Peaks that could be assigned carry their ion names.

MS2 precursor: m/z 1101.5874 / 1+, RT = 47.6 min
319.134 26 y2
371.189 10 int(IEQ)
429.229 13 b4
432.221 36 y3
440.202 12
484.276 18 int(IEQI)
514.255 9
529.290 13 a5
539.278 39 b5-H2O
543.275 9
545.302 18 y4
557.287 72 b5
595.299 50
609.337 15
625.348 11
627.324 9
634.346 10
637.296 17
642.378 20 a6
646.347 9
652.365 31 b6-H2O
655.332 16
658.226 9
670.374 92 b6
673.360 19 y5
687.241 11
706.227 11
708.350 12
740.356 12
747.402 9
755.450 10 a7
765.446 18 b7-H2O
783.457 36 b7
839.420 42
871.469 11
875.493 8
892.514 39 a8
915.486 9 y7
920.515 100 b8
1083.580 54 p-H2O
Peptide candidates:
1. SVIEQILHY (secure, 99%)
PTMs: none
Mass error: -5.9 ppm
Share of listed intensity explained: 70%
Bonds covered: 6 of 8
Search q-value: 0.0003
Protein: Ubiquitin-protein ligase E3C (UBE3C, Q15386)
Residues: 193-201
Species: Homo sapiens
Observed mass: 1100.580 Da
Order taken from the database: S1-V2, I3-E4

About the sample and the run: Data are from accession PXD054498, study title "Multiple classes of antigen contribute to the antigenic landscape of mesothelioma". The sample was sourced from Homo sapiens. Experimental condition: material: pleural effusion cells; clinical group: epithelioid malignant pleural mesothelioma; extract: HLA class I peptides (W6/32 immunoprecipitation). Peptides analyzed as is, no protease digest. Measurements were performed with Bruker Daltonics timsTOF series as the instrument.